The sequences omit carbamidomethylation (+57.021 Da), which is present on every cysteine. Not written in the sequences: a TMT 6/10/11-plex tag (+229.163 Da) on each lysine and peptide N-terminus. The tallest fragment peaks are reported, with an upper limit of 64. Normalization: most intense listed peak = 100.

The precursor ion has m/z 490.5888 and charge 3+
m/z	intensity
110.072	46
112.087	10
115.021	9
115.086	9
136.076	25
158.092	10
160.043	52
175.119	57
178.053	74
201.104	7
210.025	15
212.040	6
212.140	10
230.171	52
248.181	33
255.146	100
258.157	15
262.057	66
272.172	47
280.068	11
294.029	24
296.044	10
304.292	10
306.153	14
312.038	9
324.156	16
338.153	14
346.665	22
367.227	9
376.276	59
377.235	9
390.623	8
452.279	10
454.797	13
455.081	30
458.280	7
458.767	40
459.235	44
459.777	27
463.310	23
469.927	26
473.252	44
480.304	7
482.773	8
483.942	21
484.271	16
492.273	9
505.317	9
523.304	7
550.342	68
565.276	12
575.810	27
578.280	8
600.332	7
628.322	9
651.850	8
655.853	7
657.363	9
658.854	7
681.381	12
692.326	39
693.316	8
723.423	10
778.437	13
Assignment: SM[Oxidation]NNPMSSK [very strong]
PTMs: oxidation on M2
Chemical formula: C54[13C]8H106N14[15N]2O20S2
Intensity explained: 20%
Backbone bonds with an ion: 6 of 8
Protein match: von Willebrand factor A domain-containing protein 5A (Vwa5al1, D4A1U8)
Protein's organism: Rattus norvegicus
Observed mass: 1468.745 Da
Residues the ladder does not order: S1-N3
Fragment matches:
110.072	46	?
112.087	10	?
115.021	9	?
115.086	9	?
136.076	25	?
158.092	10	?
160.043	52	?
175.119	57	?
178.053	74	?
201.104	7	?
210.025	15	?
212.040	6	?
212.140	10	?
230.171	52	whole tag
248.181	33	?
255.146	100	?
258.157	15	?
262.057	66	?
272.172	47	?
280.068	11	?
294.029	24	?
296.044	10	?
304.292	10	?
306.153	14	?
312.038	9	?
324.156	16	?
338.153	14	?
346.665	22	?
367.227	9	?
376.276	59	y1
377.235	9	?
390.623	8	?
452.279	10	?
454.797	13	?
455.081	30	?
458.280	7	?
458.767	40	?
459.235	44	?
459.777	27	?
463.310	23	y2
469.927	26	?
473.252	44	?
480.304	7	?
482.773	8	?
483.942	21	?
484.271	16	?
492.273	9	?
505.317	9	?
523.304	7	?
550.342	68	y3
565.276	12	?
575.810	27	?
578.280	8	b3
600.332	7	?
628.322	9	b4-CH4SO
651.850	8	?
655.853	7	?
657.363	9	?
658.854	7	?
681.381	12	y4
692.326	39	b4
693.316	8	?
723.423	10	?
778.437	13	y5

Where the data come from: The sample originates from Rattus norvegicus. Recorded for this sample: material: adenohypophysis; multiplexed conditions: negative control and GnRH (gonadorelin) treated. The digestion used trypsin. Instrument: Q Exactive HF (fragmentation by HCD).